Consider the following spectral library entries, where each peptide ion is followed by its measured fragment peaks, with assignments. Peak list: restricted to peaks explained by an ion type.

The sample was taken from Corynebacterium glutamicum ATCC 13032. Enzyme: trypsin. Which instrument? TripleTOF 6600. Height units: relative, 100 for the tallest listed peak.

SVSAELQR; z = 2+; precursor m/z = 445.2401
[
159.113/100.0 = a2
169.097/4.3 = b2-H2O
175.121/20.5 = y1
187.108/14.0 = b2
242.152/6.0 = int. LQ
256.125/5.9 = b3-H2O
286.148/16.1 = y2-NH3
288.119/14.1 = int. SAE
399.230/4.2 = y3-NH3
416.267/11.7 = y3
527.300/6.4 = y4-H2O
545.300/14.6 = y4
685.357/4.6 = y6-H2O
703.366/46.4 = y6
]
Est. probability: 95%